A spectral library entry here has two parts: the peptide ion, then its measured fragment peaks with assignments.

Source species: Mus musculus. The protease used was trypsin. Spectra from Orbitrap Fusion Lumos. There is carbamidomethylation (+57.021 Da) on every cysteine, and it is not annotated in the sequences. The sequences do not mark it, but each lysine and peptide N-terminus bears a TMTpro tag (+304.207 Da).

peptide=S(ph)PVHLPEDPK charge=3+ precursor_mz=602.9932
(110.0711 398) imm H
(143.1176 31)
(199.1075 56) int. PE-CO
(223.1551 59) int. HL-CO
(224.1019 22)
(227.1023 47) int. PE
(230.1700 79)
(241.0928 24)
(248.1935 26)
(251.1501 45) int. HL
(305.2143 116) cleaved tag
(334.1872 28) int. PVH
(342.1295 138) int. PED
(362.2358 128)
(374.2360 259)
(388.2880 81)
(392.2485 68)
(422.7279 43)
(447.3252 61)
(451.3199 557) y1
(471.2890 26) b2-H3PO4
(472.2122 30) b1
(475.3201 329)
(507.1470 35)
(532.3417 67)
(542.3621 152)
(548.3727 1000) y2
(561.3682 112)
(562.3519 289)
(570.3571 313) b3-H3PO4
(579.3785 330)
(588.3674 94)
(601.3635 40)
(618.3890 31)
(640.3392 135) a3
(663.3997 119) y3
(668.3341 354) b3
(670.3840 147)
(679.4210 138)
(687.4102 80)
(707.4160 282) b4-H3PO4
(715.4054 228)
(725.4267 101)
(733.3720 25)
(749.4839 46)
(774.4308 32) y4-H2O
(777.3978 220) a4
(792.4418 51) y4
(792.5047 44)
(805.3928 393) b4
(820.5001 60) b5-H3PO4
(828.4233 24)
(844.4485 52)
(845.4507 60)
(889.4939 422) y5
(943.4545 23)
(959.4750 77)
(982.4641 24)
(999.4744 82)
(1002.5794 45) y6
(1016.4960 226)
(1049.5438 26)
(1066.5542 27)
(1114.4735 37)
Confidence: near certain, 99%

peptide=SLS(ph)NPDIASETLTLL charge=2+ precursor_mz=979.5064
(110.0710 56)
(120.0805 116)
(136.0753 53)
(159.0761 36)
(167.0812 33)
(175.1186 41)
(185.0918 43)
(187.1438 152)
(195.0763 45)
(197.1281 63)
(199.1074 29)
(201.1231 30)
(213.0867 277)
(215.1388 110)
(217.0817 52)
(230.1701 70)
(231.0976 40)
(240.0976 43)
(270.1078 50)
(280.1650 70)
(282.1077 29)
(298.1757 123) int. TLT-H2O
(300.1189 151) int. SET-H2O
(305.2142 97) cleaved tag
(316.1868 48) int. TLT
(318.1304 39) int. SET
(326.1706 65) int. PDI
(344.7014 66)
(371.1554 48)
(392.2461 97) b1
(393.2271 38)
(418.2979 76)
(442.2273 140)
(450.7408 1000)
(451.3197 108)
(466.2309 30)
(484.7734 46)
(487.3203 41) b2-H2O
(489.1411 109)
(493.2854 138)
(505.3307 65) b2
(507.2833 144)
(511.1233 174)
(533.1034 44)
(534.2876 35)
(542.8008 73)
(574.3519 111) b3-H3PO4
(578.3282 54)
(660.4004 44)
(688.3947 578) b4-H3PO4
(741.3917 67)
(786.3712 172) b4
(900.4736 592) b6-H3PO4
(911.4985 60)
(923.1917 43)
(985.5626 104)
(998.4506 400) b6
(1013.5577 287) b7-H3PO4
(1083.5442 49) a7
(1084.5941 229) b8-H3PO4
(1111.5326 108) b7
(1139.6072 42)
(1171.6240 33) b9-H3PO4
(1182.5725 83) b8
Confidence: near certain, 99%

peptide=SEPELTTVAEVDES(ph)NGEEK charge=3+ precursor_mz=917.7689
(110.0710 83)
(120.0804 43)
(138.0546 49)
(152.0563 50)
(167.0812 58)
(173.1279 49) int. TV-CO
(175.1186 72)
(185.0916 74)
(201.0865 68) int. AE
(201.1230 43) int. TV
(217.0815 46) int. DE-CO
(227.1022 69) int. EP
(230.1698 157)
(245.0762 58) int. DE
(280.1651 43)
(284.1604 43)
(305.2139 137) cleaved tag
(309.6744 58)
(321.1310 45)
(323.2246 61)
(374.1951 159)
(388.2873 116)
(390.2087 45)
(392.2461 70) b1
(430.7372 235)
(450.3163 47)
(451.3192 640) y1
(472.2557 187)
(481.2613 84)
(521.2885 484) b2
(548.3721 116)
(550.3884 44)
(562.3514 56) y2-H2O
(572.3140 119)
(580.3618 288) y2
(595.3716 45)
(634.3734 44)
(709.4034 64) y3
(735.4191 53)
(746.3790 64)
(747.3834 1000) b4
(766.4248 235) y4
(832.4719 46) a5
(859.4628 56)
(860.4669 276) b5
(878.6876 102)
(881.4515 105)
(943.5032 145) b6-H2O
(950.4738 92)
(961.5138 141) b6
(1026.5413 560)
(1043.5485 636)
(1061.5063 84)
(1062.5614 128) b7
(1079.5160 137)
(1143.6174 101) b8-H2O
(1161.6294 75) b8
(1176.5330 49)
(1194.5415 214)
(1232.6680 77) b9
(1293.6094 95)
(1361.7054 66) b10
(1493.6942 67)
(1879.9386 52)
Confidence: very likely, 90%

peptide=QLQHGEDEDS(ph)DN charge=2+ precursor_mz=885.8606
(110.0709 396) imm H
(112.0502 252)
(136.0617 113)
(138.0546 479)
(148.8087 90)
(148.8277 104)
(148.8349 159)
(148.8458 247)
(148.8552 468)
(148.8741 811)
(148.8845 480)
(148.8941 261)
(148.9027 142)
(148.9119 144)
(152.0563 297)
(168.0653 257)
(174.0384 173)
(187.0707 98)
(195.0872 128)
(204.0860 293)
(243.0262 116)
(245.0762 211)
(270.1753 180)
(274.0916 93)
(283.0715 90)
(302.8849 93)
(305.2140 156) cleaved tag
(312.0486 132)
(322.2402 142)
(330.0603 100)
(344.2221 123)
(372.2095 100)
(378.4585 123)
(387.1809 96)
(387.6118 121)
(406.2407 114)
(417.9682 95)
(432.1360 121) y4-H3PO4
(433.2722 913) b1
(439.1571 146) int. HGED
(470.8363 100)
(512.2474 92)
(546.3568 660) b2
(548.2764 111) b7-NH3 2+
(558.9677 93)
(563.3806 135)
(621.8079 162)
(635.2521 101)
(674.4141 1000) b3
(679.3214 131)
(771.3433 222)
(780.3467 125)
(784.4842 136)
(796.9393 143)
(811.4733 188) b4
(819.8512 153)
(828.8588 168)
(837.3715 243)
(868.2756 103)
(868.4935 294) b5
(997.5352 196) b6
(1112.5632 629) b7
(1196.8964 111)
(1733.9586 111)
Confidence: near certain, 99%

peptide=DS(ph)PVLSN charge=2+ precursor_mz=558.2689
(110.0711 49)
(120.0806 28)
(123.0802 19)
(136.0756 20)
(152.0564 39)
(157.0604 23)
(167.0813 34)
(169.1333 20)
(173.1282 66) int. LS-CO
(175.1187 78)
(185.0555 46)
(201.1231 107) int. LS
(202.0820 58) y2-H2O
(203.0660 348) y2-NH3
(213.0505 19)
(220.0926 457) y2
(230.0770 30)
(230.1700 80)
(232.1763 17)
(248.1934 24)
(270.6583 17)
(272.1712 22)
(293.6612 46)
(295.1152 39)
(305.2142 110) cleaved tag
(315.1660 71) y3-H2O
(320.1929 21)
(322.2409 38)
(323.2249 31)
(333.1769 39) y3
(374.2355 19)
(378.1865 44)
(388.2878 53)
(392.2462 27) a1
(420.2411 171) b1
(445.2728 21)
(451.3199 146)
(460.2649 40)
(488.3173 35)
(489.2626 546) b2-H3PO4
(500.8145 65)
(507.2730 48)
(518.3316 26)
(542.3259 19)
(548.3727 30)
(586.3155 147) b3-H3PO4
(587.2394 104) b2
(645.3875 22)
(657.3887 1000)
(675.3995 54)
(685.3837 355) b4-H3PO4
(703.3941 75)
(755.3654 234) a4
(765.3503 22) b4-H2O
(770.4728 80)
(783.3602 304) b4
(788.4830 26)
(798.4675 81) b5-H3PO4
(816.4783 34)
(862.5259 18)
(867.4872 18)
(868.4479 25) a5
(896.4435 25) b5
(1017.6471 263)
Confidence: near certain, 99%